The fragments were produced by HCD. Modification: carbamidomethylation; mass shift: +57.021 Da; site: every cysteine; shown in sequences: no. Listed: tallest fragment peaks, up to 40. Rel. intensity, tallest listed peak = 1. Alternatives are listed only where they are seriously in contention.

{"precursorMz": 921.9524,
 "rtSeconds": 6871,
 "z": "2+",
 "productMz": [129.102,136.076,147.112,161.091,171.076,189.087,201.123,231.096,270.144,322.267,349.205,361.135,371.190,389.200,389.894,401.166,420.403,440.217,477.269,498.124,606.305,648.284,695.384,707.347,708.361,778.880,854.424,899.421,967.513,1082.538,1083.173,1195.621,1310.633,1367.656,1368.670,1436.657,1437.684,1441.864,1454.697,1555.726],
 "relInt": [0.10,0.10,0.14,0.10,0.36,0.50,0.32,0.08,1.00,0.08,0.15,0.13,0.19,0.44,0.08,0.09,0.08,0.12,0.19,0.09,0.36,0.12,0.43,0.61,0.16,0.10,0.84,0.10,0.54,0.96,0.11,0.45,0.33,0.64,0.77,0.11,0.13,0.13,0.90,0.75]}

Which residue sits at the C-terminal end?
Lysine (K).

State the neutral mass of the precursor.
(m/z − 1.00728) × 2 = 1841.890 Da.

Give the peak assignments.
147.11 y1 | 349.21 y3 | 477.27 y4 | 606.31 y5 | 707.35 y6 | 854.42 y7 | 967.51 y8 | 1082.54 y9 | 1195.62 y10 | 1310.63 y11 | 1367.66 y12 | 1454.70 y13 | 1555.73 y14 | 189.09 b2 | 389.20 b4 | 648.28 b7 | 129.10 y1-H2O | 1437.68 y13-NH3 | 171.08 b2-H2O | 270.14 b3-H2O | 371.19 b4-H2O | 161.09 a2 | 201.12 int(TV) | 231.10 int(TE) | 361.14 int(TSGD) | 401.17 int(GDLD) | 1368.67 y12 13C

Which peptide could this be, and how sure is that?
STVTSGDLDLFTEQTTK (prob. 99%)